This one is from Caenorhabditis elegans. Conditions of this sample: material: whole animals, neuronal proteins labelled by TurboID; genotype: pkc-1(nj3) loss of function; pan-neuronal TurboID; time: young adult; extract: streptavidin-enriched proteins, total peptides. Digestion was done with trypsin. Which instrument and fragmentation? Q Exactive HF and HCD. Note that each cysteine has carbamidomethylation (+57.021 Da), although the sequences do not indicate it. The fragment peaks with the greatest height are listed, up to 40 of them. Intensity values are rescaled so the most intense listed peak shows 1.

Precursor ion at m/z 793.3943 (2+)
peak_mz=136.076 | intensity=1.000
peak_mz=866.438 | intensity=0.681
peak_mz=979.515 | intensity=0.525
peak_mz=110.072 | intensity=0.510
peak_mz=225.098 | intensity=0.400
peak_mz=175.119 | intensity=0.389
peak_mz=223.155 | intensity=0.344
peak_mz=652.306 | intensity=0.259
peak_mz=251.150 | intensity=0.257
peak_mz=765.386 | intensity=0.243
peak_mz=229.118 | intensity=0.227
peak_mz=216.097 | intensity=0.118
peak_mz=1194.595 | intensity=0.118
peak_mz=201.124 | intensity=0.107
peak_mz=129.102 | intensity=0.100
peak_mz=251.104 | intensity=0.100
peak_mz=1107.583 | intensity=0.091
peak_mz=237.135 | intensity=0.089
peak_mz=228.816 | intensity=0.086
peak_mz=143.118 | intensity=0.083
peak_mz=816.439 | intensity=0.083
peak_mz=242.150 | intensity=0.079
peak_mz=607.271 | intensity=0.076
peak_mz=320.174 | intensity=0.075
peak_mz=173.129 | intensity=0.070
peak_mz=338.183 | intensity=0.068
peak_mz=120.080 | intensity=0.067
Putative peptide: IDYSQLTLNTFDR
ID confidence: 0.99
Calculated mass: 1584.7784 Da | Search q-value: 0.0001 | Taxon: Caenorhabditis elegans
Annotated peaks: 136.076 imm(Y) | 866.438 y7 | 979.515 y8 | 175.119 y1 | 652.306 y5 | 765.386 y6 | 229.118 b2 | 216.097 internal-SQ | 1194.595 y10 | 201.124 a2 | 251.104 internal-YS | 1107.583 y9 | 242.150 internal-QL | 607.271 b5 | 120.080 imm(F)